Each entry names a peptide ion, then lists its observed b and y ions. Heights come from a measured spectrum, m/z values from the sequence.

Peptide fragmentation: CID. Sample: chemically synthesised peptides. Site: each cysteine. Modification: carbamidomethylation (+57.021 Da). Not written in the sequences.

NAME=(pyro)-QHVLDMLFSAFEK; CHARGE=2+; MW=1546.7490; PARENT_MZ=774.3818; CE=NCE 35
#m/z (Th)	height	annotation
249.10	38	b2
276.16	6	y2
348.17	55	b3
410.70	2	b7++
423.22	33	y3
461.25	22	b4
484.24	4	b8++
486.75	3	y8++
494.26	33	y4
544.26	3	y9++
563.27	3	b10++
576.28	100	b5
581.29	43	y5
600.80	5	y10++
636.81	2	b11++
650.34	2	y11++
701.33	6	b12++
707.32	64	b6
718.87	11	y12++
728.36	88	y6
820.40	56	b7
841.45	59	y7
967.47	30	b8
972.49	66	y8
1054.50	16	b9
1087.51	95	y9
1125.54	10	b10
1200.60	65	y10
1272.61	11	b11
1299.67	24	y11
1401.65	14	b12
//

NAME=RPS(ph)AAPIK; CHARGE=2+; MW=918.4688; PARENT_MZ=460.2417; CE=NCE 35
#m/z (Th)	height	annotation
147.11	9	y1
214.65	2	y4++
246.60	2	b4++
250.17	2	y5++
254.16	100	b2
260.20	4	y2
282.12	1	b5++
330.65	6	b6++
357.25	29	y3
382.19	19	y7++
387.19	3	b7++
421.16	11	b3
428.29	96	y4
492.20	4	b4
499.32	15	y5
563.23	19	b5
660.29	3	b6
666.32	69	y6
763.38	16	y7
773.37	22	b7
//

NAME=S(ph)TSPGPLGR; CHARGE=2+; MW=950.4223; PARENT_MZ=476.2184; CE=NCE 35
#m/z (Th)	height	annotation
175.12	1	y1
232.14	6	y2
269.05	31	b2
298.68	4	y6++
342.20	9	y7++
356.09	26	b3
442.28	4	y4
453.14	1	b4
499.30	3	y5
510.16	2	b5
596.35	100	y6
683.38	9	y7
720.30	4	b7
//

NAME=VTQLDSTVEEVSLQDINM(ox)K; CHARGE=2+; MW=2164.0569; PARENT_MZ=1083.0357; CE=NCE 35
#m/z (Th)	height	annotation
329.18	2	b3
408.19	21	y3
442.27	1	b4
521.28	7	y4
532.28	3	y9++
557.29	6	b5
596.80	1	y10++
636.30	29	y5
644.33	2	b6
710.85	5	y12++
745.37	9	b7
764.36	39	y6
844.44	13	b8
862.41	1	y15++
877.44	29	y7
918.95	2	y16++
964.48	100	y8
973.48	12	b9
982.98	6	y17++
1033.50	2	y18++
1063.55	23	y9
1102.53	12	b10
1192.59	20	y10
1201.59	33	b11
1288.63	7	b12
1321.63	42	y11
1401.71	10	b13
1420.70	16	y12
1521.75	5	y13
1529.77	12	b14
1608.78	9	y14
1644.80	4	b15
1723.81	6	y15
1757.88	14	b16
1836.89	3	y16
1871.92	1	b17
//

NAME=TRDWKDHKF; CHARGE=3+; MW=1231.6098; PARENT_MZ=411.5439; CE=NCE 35
#m/z (Th)	height	annotation
166.09	7	y1
273.64	2	y4++
294.18	3	y2
337.68	2	y5++
344.18	2	b5++
373.18	100	b3
401.70	19	b6++
431.24	85	y3
470.23	8	b7++
534.27	19	b8++
546.27	5	y4
559.26	4	b4
687.36	1	b5
//

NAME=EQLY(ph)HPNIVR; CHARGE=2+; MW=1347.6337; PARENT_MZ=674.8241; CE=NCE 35
#m/z (Th)	height	annotation
258.11	11	b2
274.19	17	y2
299.69	10	y5++
368.22	10	y6++
371.19	5	b3
376.14	4	b5++
387.27	8	y3
424.67	2	b6++
489.73	18	y7++
501.31	12	y4
538.23	3	b8++
546.27	45	y8++
587.77	5	b9++
598.37	100	y5
610.30	18	y9++
614.22	10	b4
735.43	61	y6
751.28	18	b5
848.33	6	b6
962.38	2	b7
978.46	32	y7
1075.46	8	b8
1091.54	22	y8
1174.53	9	b9
1219.60	24	y9
//

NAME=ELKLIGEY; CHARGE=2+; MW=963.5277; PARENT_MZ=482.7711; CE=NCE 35
#m/z (Th)	height	annotation
182.08	92	y1
243.13	3	b2
311.12	6	y2
368.15	100	y3
392.23	15	b7++
594.31	5	y5
597.40	8	b5
722.41	12	y6
783.46	33	b7
//

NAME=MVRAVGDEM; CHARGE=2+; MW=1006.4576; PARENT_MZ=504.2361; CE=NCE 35
#m/z (Th)	height	annotation
150.06	14	y1
231.12	8	b2
279.10	10	y2
365.19	8	b7++
387.22	20	b3
389.18	1	y7++
394.13	4	y3
429.71	60	b8++
438.72	4	y8++
451.15	26	y4
458.25	13	b4
550.22	11	y5
557.32	86	b5
614.34	12	b6
621.25	13	y6
729.37	47	b7
777.36	40	y7
858.41	100	b8
876.42	7	y8
//

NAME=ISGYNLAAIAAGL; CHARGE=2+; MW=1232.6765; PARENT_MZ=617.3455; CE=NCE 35
#m/z (Th)	height	annotation
189.12	8	y2
201.12	3	b2
260.16	8	y3
331.20	47	y4
421.21	1	b4
444.28	36	y5
515.32	27	y6
535.25	5	b5
586.36	30	y7
648.34	19	b6
699.44	5	y8
719.37	22	b7
790.41	41	b8
813.48	2	y9
903.49	100	b9
974.53	21	b10
1045.57	26	b11
1102.59	18	b12
//